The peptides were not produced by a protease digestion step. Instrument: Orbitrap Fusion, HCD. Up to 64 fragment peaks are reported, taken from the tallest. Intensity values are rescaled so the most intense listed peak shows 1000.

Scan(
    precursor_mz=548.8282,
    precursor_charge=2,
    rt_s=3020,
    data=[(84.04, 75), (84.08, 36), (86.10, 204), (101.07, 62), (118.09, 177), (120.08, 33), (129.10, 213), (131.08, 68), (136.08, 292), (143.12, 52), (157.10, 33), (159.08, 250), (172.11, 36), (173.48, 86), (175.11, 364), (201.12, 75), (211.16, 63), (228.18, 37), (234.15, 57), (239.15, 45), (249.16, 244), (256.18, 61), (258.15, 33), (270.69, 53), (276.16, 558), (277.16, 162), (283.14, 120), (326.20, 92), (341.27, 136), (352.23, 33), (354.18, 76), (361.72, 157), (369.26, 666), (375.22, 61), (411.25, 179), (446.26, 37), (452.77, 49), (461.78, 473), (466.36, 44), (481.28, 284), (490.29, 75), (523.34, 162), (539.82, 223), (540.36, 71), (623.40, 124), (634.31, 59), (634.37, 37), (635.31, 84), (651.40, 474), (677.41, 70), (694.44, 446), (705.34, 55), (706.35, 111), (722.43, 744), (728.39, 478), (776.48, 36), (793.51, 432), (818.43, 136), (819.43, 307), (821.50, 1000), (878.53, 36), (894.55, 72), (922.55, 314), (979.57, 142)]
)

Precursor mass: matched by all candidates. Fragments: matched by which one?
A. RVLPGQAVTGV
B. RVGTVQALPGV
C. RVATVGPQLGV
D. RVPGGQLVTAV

Chosen: A (RVLPGQAVTGV).

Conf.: 99%
Peak labels: [(84.04, "Imm-Q-NH3"), (86.10, "Imm-L/I"), (101.07, "Imm-Q"), (118.09, "y(1)"), (131.08, "TG-CO internal"), (157.10, "y(2)-H2O"), (159.08, "TG internal"), (175.11, "y(2)"), (201.12, "VT internal"), (228.18, "a(2)"), (239.15, "b(2)-NH3"), (256.18, "b(2)"), (258.15, "y(3)-H2O"), (276.16, "y(3)"), (283.14, "PGQ internal"), (326.20, "b(6)²⁺"), (341.27, "a(3)"), (352.23, "b(3)-NH3"), (354.18, "PGQA internal"), (361.72, "b(7)²⁺"), (369.26, "b(3)"), (375.22, "y(4)"), (411.25, "b(8)²⁺"), (446.26, "y(5)"), (452.77, "b(9)-H2O²⁺"), (461.78, "b(9)²⁺"), (481.28, "b(10)-H2O²⁺"), (490.29, "b(10)²⁺"), (523.34, "b(5)"), (539.82, "parent-H2O²⁺"), (623.40, "a(6)"), (634.37, "b(6)-NH3"), (651.40, "b(6)"), (694.44, "a(7)"), (722.43, "b(7)"), (728.39, "y(8)"), (793.51, "a(8)"), (821.50, "b(8)"), (894.55, "a(9)"), (922.55, "b(9)"), (979.57, "b(10)")]